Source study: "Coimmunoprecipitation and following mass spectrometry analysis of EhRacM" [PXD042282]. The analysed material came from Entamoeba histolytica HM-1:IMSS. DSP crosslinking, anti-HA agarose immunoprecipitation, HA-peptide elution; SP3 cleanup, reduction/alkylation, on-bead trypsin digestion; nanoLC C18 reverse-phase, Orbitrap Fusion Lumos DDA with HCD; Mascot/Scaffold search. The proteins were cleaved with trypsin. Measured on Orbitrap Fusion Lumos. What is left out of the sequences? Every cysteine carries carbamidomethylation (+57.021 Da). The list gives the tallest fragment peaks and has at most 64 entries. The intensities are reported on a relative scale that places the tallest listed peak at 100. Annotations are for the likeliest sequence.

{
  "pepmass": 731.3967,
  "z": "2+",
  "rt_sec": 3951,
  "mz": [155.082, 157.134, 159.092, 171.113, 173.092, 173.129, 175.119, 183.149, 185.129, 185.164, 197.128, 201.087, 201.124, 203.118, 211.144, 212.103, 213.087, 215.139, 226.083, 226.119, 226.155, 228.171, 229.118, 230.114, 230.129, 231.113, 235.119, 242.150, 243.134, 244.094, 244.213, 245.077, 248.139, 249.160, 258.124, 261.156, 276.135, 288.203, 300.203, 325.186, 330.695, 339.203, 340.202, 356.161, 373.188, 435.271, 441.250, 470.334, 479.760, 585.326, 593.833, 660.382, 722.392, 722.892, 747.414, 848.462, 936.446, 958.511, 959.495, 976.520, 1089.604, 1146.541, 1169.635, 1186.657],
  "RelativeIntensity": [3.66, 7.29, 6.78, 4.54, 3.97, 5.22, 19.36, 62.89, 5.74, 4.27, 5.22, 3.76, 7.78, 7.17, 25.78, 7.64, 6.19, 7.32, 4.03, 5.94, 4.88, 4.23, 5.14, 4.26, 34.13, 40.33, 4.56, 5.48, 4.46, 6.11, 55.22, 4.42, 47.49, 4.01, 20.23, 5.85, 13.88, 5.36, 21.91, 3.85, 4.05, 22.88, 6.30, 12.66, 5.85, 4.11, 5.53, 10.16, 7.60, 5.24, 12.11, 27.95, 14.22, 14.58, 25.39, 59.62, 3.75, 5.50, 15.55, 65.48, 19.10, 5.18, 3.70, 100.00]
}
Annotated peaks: 175.119 y1; 183.149 int PI-CO; 211.144 int PI; 212.103 int QT-H2O; 226.119 int PQ; 230.114 int QT; 242.150 int IQ; 248.139 a2; 258.124 b2-H2O; 276.135 b2; 288.203 y2; 339.203 int PIQ; 356.161 b3-NH3; 373.188 b3; 435.271 y3; 479.760 y8-H2O++; 593.833 y10++; 660.382 y5; 722.392 p-H2O++; 722.892 p-H2O++ iso1; 747.414 y6; 848.462 y7; 958.511 y8-H2O; 959.495 y8-NH3; 976.520 y8; 1089.604 y9; 1169.635 y10-NH3; 1186.657 y10
First choice: QFPIQTSPQFIR 99%
Mods: none
Molecular formula: C68H104N18O18
Matched intensity: 66%
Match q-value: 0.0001
Source protein: phospholipase A2 (EHI_200740, C4M3X9)
Organism: Entamoeba histolytica